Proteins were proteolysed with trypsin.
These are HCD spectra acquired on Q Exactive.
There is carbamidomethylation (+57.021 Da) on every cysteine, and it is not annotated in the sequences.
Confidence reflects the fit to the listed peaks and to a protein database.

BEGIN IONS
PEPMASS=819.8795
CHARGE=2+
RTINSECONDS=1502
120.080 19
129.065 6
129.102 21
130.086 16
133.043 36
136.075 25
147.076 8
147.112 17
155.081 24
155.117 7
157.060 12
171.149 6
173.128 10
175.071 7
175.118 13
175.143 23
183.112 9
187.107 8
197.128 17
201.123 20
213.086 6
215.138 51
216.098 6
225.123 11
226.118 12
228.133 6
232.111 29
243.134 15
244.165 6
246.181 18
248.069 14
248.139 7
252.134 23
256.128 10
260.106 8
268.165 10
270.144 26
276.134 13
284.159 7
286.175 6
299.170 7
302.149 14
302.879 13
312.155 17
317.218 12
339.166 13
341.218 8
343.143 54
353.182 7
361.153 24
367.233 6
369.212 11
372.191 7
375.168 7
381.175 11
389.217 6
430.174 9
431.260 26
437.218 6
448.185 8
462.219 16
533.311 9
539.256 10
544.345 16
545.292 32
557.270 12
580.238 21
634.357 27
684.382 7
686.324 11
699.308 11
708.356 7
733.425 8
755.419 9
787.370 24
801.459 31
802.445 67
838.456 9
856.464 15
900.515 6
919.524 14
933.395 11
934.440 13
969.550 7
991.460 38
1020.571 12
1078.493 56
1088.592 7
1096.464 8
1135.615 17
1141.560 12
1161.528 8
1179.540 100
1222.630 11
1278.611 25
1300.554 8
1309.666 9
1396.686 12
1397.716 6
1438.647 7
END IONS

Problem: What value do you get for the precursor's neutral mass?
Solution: Applying (m/z − 1.00728) × 2 yields 1637.744 Da.

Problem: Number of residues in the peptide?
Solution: Residues: 14.

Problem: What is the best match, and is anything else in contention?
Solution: LSCVTSGFTFSNYR
Probability: 99%

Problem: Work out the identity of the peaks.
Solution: 120.080 (imm(F)); 133.043 (imm(C(cam))); 136.075 (imm(Y)); 173.128 (a2); 175.118 (y1); 183.112 (b2-H2O); 201.123 (b2); 343.143 (b3-H2O); 361.153 (b3); 448.185 (SCVT internal); 539.256 (y4); 686.324 (y5); 787.370 (y6); 934.440 (y7); 991.460 (y8); 1078.493 (y9); 1161.528 (y10-H2O); 1179.540 (y10); 1278.611 (y11); 1438.647 (y12)

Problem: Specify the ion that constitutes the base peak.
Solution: The ion y10 accounts for m/z 1179.540: the last 10 residues (TSGFTFSNYR), charge 1+.